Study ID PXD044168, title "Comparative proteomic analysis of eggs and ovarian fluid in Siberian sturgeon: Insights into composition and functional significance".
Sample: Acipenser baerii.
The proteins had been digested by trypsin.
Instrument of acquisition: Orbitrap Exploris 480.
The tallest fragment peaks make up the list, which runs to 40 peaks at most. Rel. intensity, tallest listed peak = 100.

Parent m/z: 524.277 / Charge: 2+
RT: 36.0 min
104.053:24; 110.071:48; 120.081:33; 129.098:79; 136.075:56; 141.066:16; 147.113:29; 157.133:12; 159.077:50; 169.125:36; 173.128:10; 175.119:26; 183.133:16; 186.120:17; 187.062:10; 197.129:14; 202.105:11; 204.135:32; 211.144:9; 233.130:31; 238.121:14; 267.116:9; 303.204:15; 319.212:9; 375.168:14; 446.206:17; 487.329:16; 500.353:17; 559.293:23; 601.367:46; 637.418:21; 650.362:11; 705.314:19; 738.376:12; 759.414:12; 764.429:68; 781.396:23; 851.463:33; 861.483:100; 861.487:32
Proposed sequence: DAPYNALVGK - almost certain
Modified residues: none; Elemental formula: C47H74N12O15; Share of listed intensity explained: 41%; Backbone bonds with an ion: 7 of 9; Residues the ladder does not order: D1-A2, A6-L7
What each peak is:
  136.075 imm(Y)
  147.113 y1
  159.077 a2
  204.135 y2
  303.204 y3
  375.168 PYN internal
  446.206 APYN internal
  487.329 y5
  601.367 y6
  764.429 y7
  861.483 y8